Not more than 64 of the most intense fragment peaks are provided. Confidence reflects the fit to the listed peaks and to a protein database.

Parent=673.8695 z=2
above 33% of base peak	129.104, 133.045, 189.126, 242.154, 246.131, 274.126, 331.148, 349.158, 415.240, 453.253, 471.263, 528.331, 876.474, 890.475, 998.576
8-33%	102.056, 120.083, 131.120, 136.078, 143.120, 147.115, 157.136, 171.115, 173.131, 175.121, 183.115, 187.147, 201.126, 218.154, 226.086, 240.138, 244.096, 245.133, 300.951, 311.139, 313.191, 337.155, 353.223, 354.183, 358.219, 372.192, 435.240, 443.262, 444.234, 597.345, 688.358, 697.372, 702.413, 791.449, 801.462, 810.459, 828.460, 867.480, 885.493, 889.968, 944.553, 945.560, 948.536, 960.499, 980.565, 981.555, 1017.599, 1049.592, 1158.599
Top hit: ENKVPFLGIC[+57.0215]LG [confident, 99%]
Modified residues: carbamidomethylation on C10; Chemical formula: C61H99N15O17S; Measured neutral mass: 1345.724 Da; Specificity: one end was not made by the enzyme; Residues the ladder does not order: E1-N2, P5-G8, L11-G12
Explained peaks: 471.263 is b4; 349.158 is y3; 133.045 is Imm-C(cam); 453.253 is b4-H2O; 331.148 is y3-H2O; 876.474 is y8; 189.126 is y2; 415.240 is internal PFLG; 998.576 is b9; 120.083 is Imm-F; 810.459 is b7-H2O; 372.192 is b3; 885.493 is b8; 980.565 is b9-H2O; 867.480 is b8-H2O; 688.358 is internal PFLGIC[+57.0215]; 354.183 is b3-H2O; 444.234 is y4-H2O; 358.219 is internal PFL; 171.115 is y2-H2O; 102.056 is a1; 244.096 is b2; 1158.599 is b10; 981.555 is b9-NH3; 226.086 is b2-H2O; 697.372 is b6-H2O

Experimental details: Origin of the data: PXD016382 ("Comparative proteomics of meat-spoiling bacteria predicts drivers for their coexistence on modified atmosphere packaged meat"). Sample details: material: bacterial cells; medium: meat simulation medium; time: exponential growth phase. Proteins were digested with trypsin. Run on Q Exactive HF-X, fragmented with HCD.